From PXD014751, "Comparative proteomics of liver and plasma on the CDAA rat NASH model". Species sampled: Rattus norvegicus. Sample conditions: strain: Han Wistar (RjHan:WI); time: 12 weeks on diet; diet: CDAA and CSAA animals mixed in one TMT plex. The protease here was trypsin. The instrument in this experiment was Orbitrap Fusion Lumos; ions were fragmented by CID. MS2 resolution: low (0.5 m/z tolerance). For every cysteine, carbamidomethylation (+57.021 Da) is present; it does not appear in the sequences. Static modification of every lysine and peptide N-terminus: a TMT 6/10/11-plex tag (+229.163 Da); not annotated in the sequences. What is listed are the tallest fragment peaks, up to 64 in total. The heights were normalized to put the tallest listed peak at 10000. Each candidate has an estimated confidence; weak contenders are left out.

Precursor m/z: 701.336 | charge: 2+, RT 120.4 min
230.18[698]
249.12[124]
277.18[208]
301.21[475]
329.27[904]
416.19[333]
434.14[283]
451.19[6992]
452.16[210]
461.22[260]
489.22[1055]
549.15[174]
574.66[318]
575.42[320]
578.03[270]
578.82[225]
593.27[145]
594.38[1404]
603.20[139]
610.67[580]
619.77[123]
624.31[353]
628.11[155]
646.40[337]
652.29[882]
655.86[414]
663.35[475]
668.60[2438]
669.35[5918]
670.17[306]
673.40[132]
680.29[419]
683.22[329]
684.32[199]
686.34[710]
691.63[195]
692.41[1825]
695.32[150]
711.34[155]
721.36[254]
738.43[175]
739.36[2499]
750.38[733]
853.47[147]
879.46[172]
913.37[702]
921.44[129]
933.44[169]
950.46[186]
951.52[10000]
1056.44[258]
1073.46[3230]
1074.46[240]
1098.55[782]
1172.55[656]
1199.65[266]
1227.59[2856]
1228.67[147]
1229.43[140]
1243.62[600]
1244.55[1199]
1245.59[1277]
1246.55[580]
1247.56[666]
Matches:
- VCYSPDFER (confident, 99%)
Elemental formula: C59[13C]4H93N14[15N]O19S | Theoretical neutral mass: 1400.6597 Da | Share of listed intensity explained: 62% | Precursor neutral mass: 1400.657 Da | Cleavage: one end was not made by the enzyme
Peak labels:
230.18[698] none
249.12[124] none
277.18[208] none
301.21[475] a1
329.27[904] b1
416.19[333] none
434.14[283] y3-NH3
451.19[6992] y3
452.16[210] y3 iso1
461.22[260] a2
489.22[1055] b2
549.15[174] none
574.66[318] none
575.42[320] none
578.03[270] none
578.82[225] none
593.27[145] none
594.38[1404] none
603.20[139] none
610.67[580] none
619.77[123] none
624.31[353] a3
628.11[155] none
646.40[337] y5-NH3
652.29[882] b3
655.86[414] none
663.35[475] y5
668.60[2438] none
669.35[5918] none
670.17[306] none
673.40[132] none
680.29[419] none
683.22[329] none
684.32[199] none
686.34[710] none
691.63[195] none
692.41[1825] p-H2O 2+
695.32[150] none
711.34[155] none
721.36[254] b4-H2O
738.43[175] none
739.36[2499] b4
750.38[733] y6
853.47[147] none
879.46[172] none
913.37[702] y7
921.44[129] none
933.44[169] b6-H2O
950.46[186] none
951.52[10000] b6
1056.44[258] y8-NH3
1073.46[3230] y8
1074.46[240] y8 iso1
1098.55[782] b7
1172.55[656] none
1199.65[266] a8
1227.59[2856] b8
1228.67[147] b8 iso1
1229.43[140] none
1243.62[600] none
1244.55[1199] none
1245.59[1277] none
1246.55[580] none
1247.56[666] none